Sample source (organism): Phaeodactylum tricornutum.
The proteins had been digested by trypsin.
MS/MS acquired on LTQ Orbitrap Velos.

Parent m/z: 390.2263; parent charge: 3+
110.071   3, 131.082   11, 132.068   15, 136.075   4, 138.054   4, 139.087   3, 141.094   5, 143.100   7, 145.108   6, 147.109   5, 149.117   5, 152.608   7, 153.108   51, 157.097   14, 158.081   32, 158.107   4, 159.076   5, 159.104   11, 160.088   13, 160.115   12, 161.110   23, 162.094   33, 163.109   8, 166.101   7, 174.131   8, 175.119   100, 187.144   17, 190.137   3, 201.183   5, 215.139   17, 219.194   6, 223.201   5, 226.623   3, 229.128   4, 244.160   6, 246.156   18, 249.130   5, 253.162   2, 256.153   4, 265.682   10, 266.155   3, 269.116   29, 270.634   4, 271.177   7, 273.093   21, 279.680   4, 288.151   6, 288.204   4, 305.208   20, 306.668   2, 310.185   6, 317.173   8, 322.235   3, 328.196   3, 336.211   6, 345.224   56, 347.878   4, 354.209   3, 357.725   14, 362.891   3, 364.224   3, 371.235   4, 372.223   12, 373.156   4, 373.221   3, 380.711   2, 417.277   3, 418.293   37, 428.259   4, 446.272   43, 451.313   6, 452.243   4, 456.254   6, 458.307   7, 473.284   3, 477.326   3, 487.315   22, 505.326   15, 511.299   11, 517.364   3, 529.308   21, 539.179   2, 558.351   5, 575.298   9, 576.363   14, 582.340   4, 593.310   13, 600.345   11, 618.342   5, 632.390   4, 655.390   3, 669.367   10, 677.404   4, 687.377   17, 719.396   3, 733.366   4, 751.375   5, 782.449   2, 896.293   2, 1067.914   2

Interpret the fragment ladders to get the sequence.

The precursor's neutral mass is 1167.657 Da, given m/z 390.2263 and charge 3+.

y series, read from the C-terminus, starting from water plus a proton (19.018):
y1 175.119: +156.101 = R
y2 246.156: +71.037 = A
y3 345.224: +99.068 = V
y4 446.272: +101.048 = T
y5 593.310: +147.038 = M(+15.99)
y7 751.375: +158.065 = maybe A + S, or G + T; order not shown
From the end of the y ladder to the whole peptide (MH+): 417.29 = L/I with the terminal +304.21

The b series goes from the N-terminus, and its starting value is a proton (1.007):
b1 418.293: +417.286 = L/I with the terminal +304.21
b2 505.326: +87.033 = S
b3 576.363: +71.037 = A

Peptide match (+304.21)-ISAM(+15.99)TVAR; calc. mass 1167.659 Da. These steps cannot tell L from I.

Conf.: confident
Assigned peaks: 175.119: y(1) | 229.128: y(2)-NH3 | 246.156: y(2) | 288.151: y(5)-H2O++ | 328.196: y(3)-NH3 | 345.224: y(3) | 418.293: b(1) | 428.259: y(4)-H2O | 446.272: y(4) | 487.315: b(2)-H2O | 505.326: b(2) | 529.308: y(5)-CH4SO | 558.351: b(3)-H2O | 575.298: y(5)-H2O | 576.363: b(3) | 593.310: y(5) | 600.345: y(6)-CH4SO | 687.377: y(7)-CH4SO | 733.366: y(7)-H2O | 751.375: y(7)